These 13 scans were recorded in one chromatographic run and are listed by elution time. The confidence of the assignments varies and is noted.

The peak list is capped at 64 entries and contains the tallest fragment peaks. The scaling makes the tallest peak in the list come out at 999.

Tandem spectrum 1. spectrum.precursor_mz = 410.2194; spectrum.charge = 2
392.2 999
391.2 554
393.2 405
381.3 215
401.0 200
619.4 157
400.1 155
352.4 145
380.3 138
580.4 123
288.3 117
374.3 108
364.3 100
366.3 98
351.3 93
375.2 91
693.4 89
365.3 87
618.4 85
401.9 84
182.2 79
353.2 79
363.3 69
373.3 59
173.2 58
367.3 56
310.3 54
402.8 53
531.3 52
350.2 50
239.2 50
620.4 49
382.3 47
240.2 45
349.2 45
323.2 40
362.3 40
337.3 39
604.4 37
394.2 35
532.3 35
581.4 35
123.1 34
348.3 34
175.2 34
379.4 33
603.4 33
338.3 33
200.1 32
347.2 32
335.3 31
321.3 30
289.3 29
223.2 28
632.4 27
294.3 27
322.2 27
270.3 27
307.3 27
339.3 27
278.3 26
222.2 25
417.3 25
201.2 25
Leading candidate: no reliable match
Neutral mass: 818.424 Da

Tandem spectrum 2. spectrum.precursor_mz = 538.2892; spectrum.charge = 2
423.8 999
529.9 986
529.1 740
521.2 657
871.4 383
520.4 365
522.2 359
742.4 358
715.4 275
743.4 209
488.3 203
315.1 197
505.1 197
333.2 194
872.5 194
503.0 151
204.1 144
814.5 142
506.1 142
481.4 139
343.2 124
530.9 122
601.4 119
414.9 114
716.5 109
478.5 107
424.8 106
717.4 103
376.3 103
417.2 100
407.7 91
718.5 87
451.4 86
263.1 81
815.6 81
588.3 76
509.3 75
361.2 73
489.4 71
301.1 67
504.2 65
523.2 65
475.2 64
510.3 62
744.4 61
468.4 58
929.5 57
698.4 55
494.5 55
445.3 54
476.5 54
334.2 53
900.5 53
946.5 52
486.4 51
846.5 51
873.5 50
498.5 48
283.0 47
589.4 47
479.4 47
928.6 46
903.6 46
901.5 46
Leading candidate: C[Propionamide]SVNLANKR
Estimated probability: 65%
Competing matches: none found
Neutral mass: 1074.564 Da
Peak labels: 333.2 a3 | 343.2 b3-H2O | 361.2 b3 | 407.7 y7^2+ | 417.2 y3 | 451.4 y8^2+ or b8^2+ | 475.2 b4 | 488.3 y4 | 489.4 y4 M+1 | 529.1 prec-H2O^2+ | 588.3 b5 | 601.4 y5 | 698.4 y6-NH3 | 715.4 y6 | 716.5 y6 M+1 | 814.5 y7 | 815.6 y7 M+1

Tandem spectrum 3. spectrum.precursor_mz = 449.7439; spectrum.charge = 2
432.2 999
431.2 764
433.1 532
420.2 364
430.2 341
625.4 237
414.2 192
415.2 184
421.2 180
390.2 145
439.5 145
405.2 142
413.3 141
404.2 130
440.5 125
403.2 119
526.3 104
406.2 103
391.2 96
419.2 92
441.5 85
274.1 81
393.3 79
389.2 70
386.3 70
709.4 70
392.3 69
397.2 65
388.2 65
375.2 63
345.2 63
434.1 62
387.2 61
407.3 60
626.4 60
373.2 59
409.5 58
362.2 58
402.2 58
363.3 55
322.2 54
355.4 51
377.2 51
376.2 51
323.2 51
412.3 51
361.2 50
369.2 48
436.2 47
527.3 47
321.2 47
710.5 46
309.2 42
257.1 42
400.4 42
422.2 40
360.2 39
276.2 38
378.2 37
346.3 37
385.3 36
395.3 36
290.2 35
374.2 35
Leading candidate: LC[Carbamidomethyl]VLHEK
Estimated probability: 80%
Competing matches: none found
Neutral mass: 897.473 Da
Peak labels: 274.1 b2 | 276.2 y2 | 345.2 a3 | 373.2 b3 | 413.3 y3 | 526.3 y4 | 527.3 y4 M+1 | 625.4 y5 | 626.4 y5 M+1

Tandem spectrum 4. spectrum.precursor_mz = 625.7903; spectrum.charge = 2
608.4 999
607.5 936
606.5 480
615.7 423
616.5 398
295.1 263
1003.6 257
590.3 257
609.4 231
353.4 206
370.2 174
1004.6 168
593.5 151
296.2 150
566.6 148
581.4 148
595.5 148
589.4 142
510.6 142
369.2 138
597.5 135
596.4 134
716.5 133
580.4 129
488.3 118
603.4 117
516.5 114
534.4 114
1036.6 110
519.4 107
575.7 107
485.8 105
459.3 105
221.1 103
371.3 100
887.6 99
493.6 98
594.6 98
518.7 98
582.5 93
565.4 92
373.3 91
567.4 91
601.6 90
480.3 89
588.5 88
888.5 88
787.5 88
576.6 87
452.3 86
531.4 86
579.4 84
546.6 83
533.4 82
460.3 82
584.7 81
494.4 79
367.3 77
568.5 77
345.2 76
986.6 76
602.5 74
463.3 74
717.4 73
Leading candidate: VM[Oxidation]DTADLDTPR with an M+1 precursor
Estimated probability: 99%
Competing matches: none found
Modifications: oxidation on M2 | Protein: Ras-like protein family member 12 (RASL12, Q9NYN1) | Protein positions: 72-82 | Neutral mass: 1249.566 Da (M+1 peak)
Peak labels: 345.2 b3-NH3 | 373.3 y3 | 463.3 b4 | 488.3 y4 | 534.4 b5 | 601.6 y5 | 716.5 y6 | 717.4 y6 M+1 | 787.5 y7 | 986.6 y9-NH3 | 1003.6 y9 | 1004.6 y9 M+1

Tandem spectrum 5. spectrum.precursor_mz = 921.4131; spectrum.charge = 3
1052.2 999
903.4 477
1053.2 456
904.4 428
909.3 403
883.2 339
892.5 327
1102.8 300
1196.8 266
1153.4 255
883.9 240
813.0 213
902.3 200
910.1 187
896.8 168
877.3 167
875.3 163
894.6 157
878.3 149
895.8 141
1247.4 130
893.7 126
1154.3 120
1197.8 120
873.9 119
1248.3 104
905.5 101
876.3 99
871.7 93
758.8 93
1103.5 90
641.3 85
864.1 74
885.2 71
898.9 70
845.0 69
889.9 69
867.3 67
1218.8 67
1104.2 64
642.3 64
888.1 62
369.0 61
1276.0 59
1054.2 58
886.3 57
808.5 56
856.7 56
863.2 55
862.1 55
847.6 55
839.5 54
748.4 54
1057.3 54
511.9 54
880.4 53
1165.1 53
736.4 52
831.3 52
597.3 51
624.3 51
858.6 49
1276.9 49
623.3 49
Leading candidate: NPGTSTTPSQPNSAGVQDTEM[Oxidation]GPC[Carbamidomethyl]RR with an M+1 precursor
Estimated probability: 80%
Competing matches: none found
Neutral mass: 2761.217 Da (M+1 peak)
Peak labels: 511.9 y8^2+ | 641.3 b7-H2O | 813.0 b17^2+ | 847.6 y15^2+ | 883.2 y25^3+ | 903.4 y7-H2O | 1052.2 y19^2+ | 1102.8 y20^2+ | 1153.4 y21^2+ | 1196.8 y22^2+ | 1247.4 y23^2+ or y10-H2O

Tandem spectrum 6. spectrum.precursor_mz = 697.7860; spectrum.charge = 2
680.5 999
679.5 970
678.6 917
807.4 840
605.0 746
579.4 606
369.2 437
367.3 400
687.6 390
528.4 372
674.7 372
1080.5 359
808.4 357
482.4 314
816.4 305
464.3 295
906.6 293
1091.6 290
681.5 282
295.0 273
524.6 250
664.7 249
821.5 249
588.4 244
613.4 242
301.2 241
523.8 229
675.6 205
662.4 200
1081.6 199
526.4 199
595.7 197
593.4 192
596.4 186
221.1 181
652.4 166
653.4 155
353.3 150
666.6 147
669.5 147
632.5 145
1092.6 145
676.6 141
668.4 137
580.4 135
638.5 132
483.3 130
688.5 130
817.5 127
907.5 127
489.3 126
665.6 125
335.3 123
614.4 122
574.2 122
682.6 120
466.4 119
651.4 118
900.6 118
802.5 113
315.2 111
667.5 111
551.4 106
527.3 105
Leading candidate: GEQC[Propionamide]VDIDEC[Carbamidomethyl]R
Estimated probability: 90%
Competing matches: none found
Modifications: propionamide on C4 and carbamidomethylation on C10 | Protein: Isoform 5 of EGF-containing fibulin-like extracellular matrix protein 1 (EFEMP1, Q12805-5) | Protein positions: 151-161 | Neutral mass: 1393.557 Da
Peak labels: 315.2 b3 | 335.3 y2 | 464.3 y3 | 489.3 b4 | 579.4 y4 | 580.4 y4 M+1 | 588.4 b5 | 605.0 y9^2+ | 669.5 y10^2+ | 807.4 y6 | 808.4 y6 M+1 | 816.4 b7 | 817.5 b7 M+1 | 906.6 y7 | 907.5 y7 M+1 | 1080.5 y8 | 1081.6 y8 M+1

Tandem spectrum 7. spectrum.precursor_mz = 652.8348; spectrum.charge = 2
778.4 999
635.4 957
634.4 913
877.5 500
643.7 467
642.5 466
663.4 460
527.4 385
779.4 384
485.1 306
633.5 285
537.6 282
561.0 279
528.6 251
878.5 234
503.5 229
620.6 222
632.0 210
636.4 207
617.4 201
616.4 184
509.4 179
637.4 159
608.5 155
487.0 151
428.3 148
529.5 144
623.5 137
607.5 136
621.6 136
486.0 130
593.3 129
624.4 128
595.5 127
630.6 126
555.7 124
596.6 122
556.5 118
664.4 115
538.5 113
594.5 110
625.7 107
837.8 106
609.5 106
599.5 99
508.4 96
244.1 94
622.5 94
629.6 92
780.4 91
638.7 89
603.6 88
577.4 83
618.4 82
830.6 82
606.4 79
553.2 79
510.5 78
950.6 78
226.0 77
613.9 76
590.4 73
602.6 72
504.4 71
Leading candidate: LADKVN[Deamidated]SSWQR
Estimated probability: 80%
Competing matches: LADKVNSSWQ[Deamidated]R, probability 15%
Protein: Pyridoxal phosphate homeostasis protein (PLPBP, O94903) | Protein positions: 122-132 | Neutral mass: 1303.655 Da
Peak labels for the first candidate: 428.3 b4 | 503.5 y8^2+ | 509.4 b5-H2O | 527.4 b5 | 561.0 y9^2+ | 642.5 b6 | 643.7 prec-H2O^2+ | 663.4 y5 | 664.4 y5 M+1 | 778.4 y6 | 779.4 y6 M+1 | 877.5 y7 | 878.5 y7 M+1

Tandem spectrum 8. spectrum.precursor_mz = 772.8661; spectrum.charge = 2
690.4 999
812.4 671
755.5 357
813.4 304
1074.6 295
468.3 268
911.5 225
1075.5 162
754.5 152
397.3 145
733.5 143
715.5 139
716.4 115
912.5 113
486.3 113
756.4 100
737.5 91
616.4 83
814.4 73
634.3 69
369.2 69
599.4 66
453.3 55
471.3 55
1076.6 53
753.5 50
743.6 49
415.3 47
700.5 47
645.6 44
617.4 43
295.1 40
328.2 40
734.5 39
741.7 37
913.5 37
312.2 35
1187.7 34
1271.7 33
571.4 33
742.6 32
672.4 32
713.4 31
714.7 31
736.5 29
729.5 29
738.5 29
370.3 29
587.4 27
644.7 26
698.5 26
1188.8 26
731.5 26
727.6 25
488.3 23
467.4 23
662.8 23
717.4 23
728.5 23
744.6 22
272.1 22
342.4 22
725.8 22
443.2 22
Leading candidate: GAQTLYVPNC[Propionamide]DHR
Estimated probability: 70%
Competing matches: none found
Neutral mass: 1543.718 Da
Peak labels: 312.2 y2 | 443.2 a5 | 453.3 b5-H2O | 471.3 b5 | 616.4 b6-H2O | 634.3 b6 | 715.5 b7-H2O or y5 | 733.5 b7 | 734.5 b7 M+1 | 812.4 y6 | 813.4 y6 M+1 | 911.5 y7 | 912.5 y7 M+1 | 1074.6 y8 | 1075.5 y8 M+1 | 1187.7 y9 | 1188.8 y9 M+1 | 1271.7 y10-NH3

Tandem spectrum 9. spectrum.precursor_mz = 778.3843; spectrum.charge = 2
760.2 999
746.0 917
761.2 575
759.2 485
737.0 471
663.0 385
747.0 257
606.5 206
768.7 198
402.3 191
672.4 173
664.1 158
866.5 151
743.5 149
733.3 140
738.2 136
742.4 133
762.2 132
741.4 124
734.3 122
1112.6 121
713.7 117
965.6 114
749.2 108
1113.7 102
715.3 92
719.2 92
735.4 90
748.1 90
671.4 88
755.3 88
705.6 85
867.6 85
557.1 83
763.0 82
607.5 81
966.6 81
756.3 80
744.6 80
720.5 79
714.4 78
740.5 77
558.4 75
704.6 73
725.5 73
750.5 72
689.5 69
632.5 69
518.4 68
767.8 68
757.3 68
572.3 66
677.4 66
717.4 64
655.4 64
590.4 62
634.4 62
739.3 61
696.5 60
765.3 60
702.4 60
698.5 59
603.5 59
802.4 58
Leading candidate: EVDVFVSM[Oxidation]GYHKK with an M+1 precursor
Estimated probability: 99%
Competing matches: none found
Modifications: oxidation on M8 | Protein: Hyaluronan and proteoglycan link protein 1 (HAPLN1, P10915) | Protein positions: 91-103 | Neutral mass: 1554.754 Da (M+1 peak)
Peak labels: 557.1 y9^2+ | 558.4 y4-NH3 | 572.3 b5-H2O | 590.4 b5 | 606.5 y10^2+ | 632.5 y5 | 671.4 b6-H2O | 689.5 b6 | 713.7 y12^2+ | 866.5 y7 | 867.6 y7 M+1 | 965.6 y8 | 966.6 y8 M+1 | 1112.6 y9 | 1113.7 y9 M+1

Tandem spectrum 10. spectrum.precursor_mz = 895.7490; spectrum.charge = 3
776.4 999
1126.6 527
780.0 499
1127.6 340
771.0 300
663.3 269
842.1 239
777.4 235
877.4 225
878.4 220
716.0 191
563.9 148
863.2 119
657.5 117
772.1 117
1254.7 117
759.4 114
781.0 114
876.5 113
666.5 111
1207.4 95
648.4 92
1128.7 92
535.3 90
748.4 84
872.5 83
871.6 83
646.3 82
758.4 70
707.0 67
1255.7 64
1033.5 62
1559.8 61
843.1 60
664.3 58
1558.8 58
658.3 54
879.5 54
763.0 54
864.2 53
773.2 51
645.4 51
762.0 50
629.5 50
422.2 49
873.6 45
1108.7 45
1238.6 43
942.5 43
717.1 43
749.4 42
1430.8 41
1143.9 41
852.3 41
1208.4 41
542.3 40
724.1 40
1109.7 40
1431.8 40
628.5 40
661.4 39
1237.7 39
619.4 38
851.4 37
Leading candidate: RDDDGALHAAC[Carbamidomethyl]QVQPSATLDAAQPR plus a sodium ion in place of a proton (+21.982 Da), site not determined
Estimated probability: 40%
Competing matches: none found
Neutral mass: 2684.225 Da
Peak labels: 542.3 y5 | 563.9 y11^2+ | 657.5 y6 | 658.3 y6 M+1 | 748.4 b7-NH3 | 749.4 b7-NH3 M+1 | 780.0 b14^2+ | 871.6 y8 | 872.5 b16^2+ | 942.5 y9 | 1126.6 y11 | 1127.6 y11 M+1 | 1143.9 b22^2+ | 1207.4 b23^2+ or y23^2+ | 1237.7 y12-NH3 | 1254.7 y12 | 1255.7 y12 M+1 | 1559.8 b14

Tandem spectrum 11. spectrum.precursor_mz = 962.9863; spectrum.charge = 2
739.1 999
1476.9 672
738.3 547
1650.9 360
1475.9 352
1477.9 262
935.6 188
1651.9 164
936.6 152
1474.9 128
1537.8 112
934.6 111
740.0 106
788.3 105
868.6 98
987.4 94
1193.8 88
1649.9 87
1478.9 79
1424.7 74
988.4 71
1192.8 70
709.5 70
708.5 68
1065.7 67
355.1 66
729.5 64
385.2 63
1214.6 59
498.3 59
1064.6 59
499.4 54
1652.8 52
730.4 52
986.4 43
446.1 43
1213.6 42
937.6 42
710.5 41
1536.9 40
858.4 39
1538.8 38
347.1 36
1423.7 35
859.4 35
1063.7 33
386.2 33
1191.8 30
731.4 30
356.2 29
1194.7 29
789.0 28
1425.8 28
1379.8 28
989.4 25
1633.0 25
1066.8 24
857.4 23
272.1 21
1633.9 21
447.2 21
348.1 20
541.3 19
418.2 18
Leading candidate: no reliable match
Neutral mass: 1923.958 Da

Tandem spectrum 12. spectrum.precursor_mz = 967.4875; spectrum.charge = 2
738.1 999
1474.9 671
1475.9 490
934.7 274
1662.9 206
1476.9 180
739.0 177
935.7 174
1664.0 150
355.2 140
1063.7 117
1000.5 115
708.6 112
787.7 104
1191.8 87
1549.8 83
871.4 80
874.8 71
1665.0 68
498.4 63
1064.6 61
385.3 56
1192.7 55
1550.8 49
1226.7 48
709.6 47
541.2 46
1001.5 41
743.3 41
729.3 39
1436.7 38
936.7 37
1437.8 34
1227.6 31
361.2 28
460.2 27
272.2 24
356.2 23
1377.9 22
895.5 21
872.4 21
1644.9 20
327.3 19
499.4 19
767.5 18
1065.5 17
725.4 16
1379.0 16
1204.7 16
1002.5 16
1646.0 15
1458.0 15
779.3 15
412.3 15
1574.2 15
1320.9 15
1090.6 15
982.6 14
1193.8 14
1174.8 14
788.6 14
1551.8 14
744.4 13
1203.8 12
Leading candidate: GEC[Propionamide]VPGEQEPEPILIPR
Estimated probability: 90%
Competing matches: none found
Modifications: propionamide on C3 | Protein: Protein AMBP (AMBP, P02760) | Protein positions: 186-202 | Neutral mass: 1932.960 Da
Peak labels: 272.2 y2 | 361.2 b3 | 385.3 y3 | 460.2 b4 | 498.4 y4 | 499.4 y4 M+1 | 708.6 y6 | 709.6 y6 M+1 | 725.4 b7-H2O | 738.1 y13^2+ | 743.3 b7 | 744.4 b7 M+1 | 787.7 y14^2+ | 871.4 b8 | 872.4 b8 M+1 | 874.8 y15^2+ | 934.7 y8 | 935.7 y8 M+1 | 1000.5 b9 | 1001.5 b9 M+1 | 1063.7 y9 | 1064.6 y9 M+1 | 1191.8 y10 | 1192.7 y10 M+1 | 1226.7 b11 | 1227.6 b11 M+1 | 1377.9 y12 | 1379.0 y12 M+1 | 1436.7 b13 | 1437.8 b13 M+1 | 1474.9 y13 | 1475.9 y13 M+1 | 1549.8 b14 | 1550.8 b14 M+1 | 1644.9 b15-H2O | 1646.0 b15-H2O M+1 | 1662.9 b15 | 1664.0 b15 M+1

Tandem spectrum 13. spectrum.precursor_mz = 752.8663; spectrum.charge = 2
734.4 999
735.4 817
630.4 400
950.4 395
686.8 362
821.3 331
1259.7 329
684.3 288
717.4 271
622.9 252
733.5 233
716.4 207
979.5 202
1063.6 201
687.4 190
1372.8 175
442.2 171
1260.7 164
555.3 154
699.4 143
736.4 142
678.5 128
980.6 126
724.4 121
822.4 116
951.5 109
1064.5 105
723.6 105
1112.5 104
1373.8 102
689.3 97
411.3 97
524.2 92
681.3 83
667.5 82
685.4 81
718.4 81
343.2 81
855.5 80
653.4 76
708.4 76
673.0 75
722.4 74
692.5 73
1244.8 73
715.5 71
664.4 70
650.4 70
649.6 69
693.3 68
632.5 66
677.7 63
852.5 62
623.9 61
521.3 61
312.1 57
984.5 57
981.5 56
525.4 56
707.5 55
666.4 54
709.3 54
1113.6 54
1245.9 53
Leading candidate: NEPTQPRQSGSFR with an M+1 precursor
Estimated probability: 45%
Competing matches: none found
Neutral mass: 1503.718 Da (M+1 peak)
Peak labels: 442.2 b4 | 650.4 b6-NH3 | 664.4 y6-NH3 | 667.5 b6 | 681.3 y6

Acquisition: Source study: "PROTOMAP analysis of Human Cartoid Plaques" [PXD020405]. Taxonomy: Homo sapiens. Sample conditions: material: carotid atherosclerotic plaque tissue; clinical group: carotid atherosclerosis; method: SDS-PAGE in-gel tryptic digest, label-free LC-MS/MS; fraction: gel band 17. Protease used: trypsin. Peptides were fragmented with CID. The fragment scans are low resolution (about ±0.5 m/z).